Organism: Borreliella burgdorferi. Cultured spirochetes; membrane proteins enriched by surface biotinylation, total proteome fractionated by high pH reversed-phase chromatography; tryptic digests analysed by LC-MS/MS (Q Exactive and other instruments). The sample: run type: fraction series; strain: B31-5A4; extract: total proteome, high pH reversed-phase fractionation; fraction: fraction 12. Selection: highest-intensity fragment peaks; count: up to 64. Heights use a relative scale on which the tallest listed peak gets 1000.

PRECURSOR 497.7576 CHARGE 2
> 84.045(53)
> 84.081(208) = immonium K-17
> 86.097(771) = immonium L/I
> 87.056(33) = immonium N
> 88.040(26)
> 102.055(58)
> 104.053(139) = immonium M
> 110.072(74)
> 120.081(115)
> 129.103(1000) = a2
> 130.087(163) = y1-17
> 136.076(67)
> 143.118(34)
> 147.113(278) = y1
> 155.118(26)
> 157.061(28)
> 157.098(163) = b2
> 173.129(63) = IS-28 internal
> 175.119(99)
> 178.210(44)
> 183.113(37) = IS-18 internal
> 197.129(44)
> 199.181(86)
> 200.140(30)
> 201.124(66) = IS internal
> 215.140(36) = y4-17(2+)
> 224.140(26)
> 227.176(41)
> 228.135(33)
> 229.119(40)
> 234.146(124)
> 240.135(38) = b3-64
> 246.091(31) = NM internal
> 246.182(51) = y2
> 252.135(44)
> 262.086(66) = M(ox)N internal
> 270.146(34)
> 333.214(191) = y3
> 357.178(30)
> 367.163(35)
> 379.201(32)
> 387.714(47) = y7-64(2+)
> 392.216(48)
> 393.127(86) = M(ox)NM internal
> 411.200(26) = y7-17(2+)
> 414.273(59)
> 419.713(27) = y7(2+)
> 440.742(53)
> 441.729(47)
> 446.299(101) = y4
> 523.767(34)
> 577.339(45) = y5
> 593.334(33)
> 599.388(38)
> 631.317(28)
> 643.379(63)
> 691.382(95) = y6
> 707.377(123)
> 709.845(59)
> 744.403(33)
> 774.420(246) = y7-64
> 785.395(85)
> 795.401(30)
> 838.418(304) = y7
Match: GVM(ox)NMISVK (prob. 0.50) or GVMNM(ox)ISVK (prob. 0.50)
The doubt is over which residue is modified.